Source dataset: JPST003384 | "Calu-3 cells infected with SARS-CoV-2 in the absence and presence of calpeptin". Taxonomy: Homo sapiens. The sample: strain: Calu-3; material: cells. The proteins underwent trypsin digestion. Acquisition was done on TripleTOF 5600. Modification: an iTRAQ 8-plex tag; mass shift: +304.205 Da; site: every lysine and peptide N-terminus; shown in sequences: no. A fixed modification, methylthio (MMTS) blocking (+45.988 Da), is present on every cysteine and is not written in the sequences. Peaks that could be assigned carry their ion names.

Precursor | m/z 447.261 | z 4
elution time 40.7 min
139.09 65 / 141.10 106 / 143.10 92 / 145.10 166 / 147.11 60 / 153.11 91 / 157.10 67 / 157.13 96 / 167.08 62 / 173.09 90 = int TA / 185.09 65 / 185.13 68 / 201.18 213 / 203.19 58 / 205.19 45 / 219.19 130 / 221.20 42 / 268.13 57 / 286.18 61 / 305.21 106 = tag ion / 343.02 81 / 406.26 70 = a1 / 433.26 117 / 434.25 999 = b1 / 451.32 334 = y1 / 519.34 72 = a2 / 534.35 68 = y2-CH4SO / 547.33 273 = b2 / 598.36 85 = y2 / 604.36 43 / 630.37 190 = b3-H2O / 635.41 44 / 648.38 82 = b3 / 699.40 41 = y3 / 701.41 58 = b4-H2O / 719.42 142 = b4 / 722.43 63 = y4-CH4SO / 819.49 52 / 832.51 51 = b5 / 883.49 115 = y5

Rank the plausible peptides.
EITALAPSTM(ox)K, probability 0.99

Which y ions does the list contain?
y1, y2, y3 and y5.

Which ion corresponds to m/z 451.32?
m/z 451.32 is labelled y1, which refers to the last residue (K), charge 1+.

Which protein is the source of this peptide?
Actin, cytoplasmic 2 (ACTG1, P63261), residues 316 to 326; it is shared, with other genes numbering 5.